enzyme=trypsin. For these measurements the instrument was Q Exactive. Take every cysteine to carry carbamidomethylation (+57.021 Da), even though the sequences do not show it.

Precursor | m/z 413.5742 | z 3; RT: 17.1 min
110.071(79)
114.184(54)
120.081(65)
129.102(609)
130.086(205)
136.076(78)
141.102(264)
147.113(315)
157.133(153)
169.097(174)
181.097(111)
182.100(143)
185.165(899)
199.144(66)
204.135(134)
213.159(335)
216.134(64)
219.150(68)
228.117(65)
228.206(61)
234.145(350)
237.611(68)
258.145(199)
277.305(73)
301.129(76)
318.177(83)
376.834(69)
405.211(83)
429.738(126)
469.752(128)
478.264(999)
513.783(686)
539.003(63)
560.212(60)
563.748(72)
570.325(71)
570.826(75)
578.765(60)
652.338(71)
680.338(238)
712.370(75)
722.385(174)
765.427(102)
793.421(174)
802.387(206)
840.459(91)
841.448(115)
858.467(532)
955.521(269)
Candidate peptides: {"VLAPPREELSK": "secure"}
Chemical formula: C55H95N15O17
Precursor mass error: -1.8 ppm
Share of listed intensity explained: 69%
Bond coverage: 6 of 10
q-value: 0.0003
Peptide ends: one end was not made by the enzyme
Order not shown by the fragments: P5-L9
Identified fragments: 129.102 is y1-H2O; 130.086 is y1-NH3; 141.102 is int(AP-CO); 147.113 is y1; 169.097 is int(AP); 185.165 is a2; 213.159 is b2; 216.134 is y2-H2O; 234.145 is y2; 429.738 is y7^2; 469.752 is y8-NH3^2; 478.264 is y8^2; 513.783 is y9^2; 570.325 is y10^2; 570.826 is y10^2+i; 722.385 is int(PPREEL); 840.459 is y7-H2O; 841.448 is y7-NH3; 858.467 is y7; 955.521 is y8